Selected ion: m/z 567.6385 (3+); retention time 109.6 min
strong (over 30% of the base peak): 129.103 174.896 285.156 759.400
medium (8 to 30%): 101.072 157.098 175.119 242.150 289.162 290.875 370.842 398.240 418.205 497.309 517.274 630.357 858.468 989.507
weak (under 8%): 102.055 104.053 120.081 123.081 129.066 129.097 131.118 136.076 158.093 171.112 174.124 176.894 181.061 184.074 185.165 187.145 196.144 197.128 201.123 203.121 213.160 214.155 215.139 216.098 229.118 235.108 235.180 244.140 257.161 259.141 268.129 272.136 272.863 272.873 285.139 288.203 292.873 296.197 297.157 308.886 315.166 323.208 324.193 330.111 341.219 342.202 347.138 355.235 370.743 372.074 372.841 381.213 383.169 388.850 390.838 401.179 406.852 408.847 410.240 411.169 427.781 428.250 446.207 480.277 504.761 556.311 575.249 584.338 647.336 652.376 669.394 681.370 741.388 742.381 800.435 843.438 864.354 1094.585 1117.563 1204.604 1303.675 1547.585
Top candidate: (+43.01)-IQIVSQMVELVENR - 0.99
Elemental formula: C72H125N21O24S
Mass error: +0.6 ppm
Backbone bonds with an ion: 13 of 13
Protein: Inhibitor of growth protein 1 (ING1, Q9UK53)
Protein positions: 232-245
Neutral mass: 1699.894 Da
Residues the ladder does not order: none
Annotated peaks:
mz,ion
759.400,y6
285.156,b2
129.103,a1
517.274,y4
630.357,y5
398.240,b3
418.205,y3
858.468,y7
157.098,b1
101.072,Q immonium
289.162,y2
989.507,y8
497.309,b4
242.150,int(QI)
175.119,y1
104.053,M immonium
216.098,int(SQ)
1204.604,y10
229.118,int(VE)
185.165,int(IV-28)
201.123,int(VE-28)
214.155,int(QI-28)
446.207,int(VSQM)
741.388,y6-18
347.138,int(SQM)
843.438,b7
268.129,b2-17
213.160,int(IV)
315.166,int(VSQ)
102.055,E immonium
297.157,int(VSQ-18)
1117.563,y9
401.179,y3-17
341.219,int(QIV)
259.141,y4^2+
272.136,y2-17
381.213,b3-17
257.161,a2
342.202,int(VEL)
324.193,int(VEL-18)
1303.675,y11
428.250,int(QIVS)
584.338,b5
158.093,y1-17
742.381,y6-17

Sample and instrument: The analysed material came from Homo sapiens. The sample: material: bladder tissue; method: LC-MS/MS, Q Exactive HF. Enzymatic digestion was performed using trypsin. The data were collected using HCD fragmentation.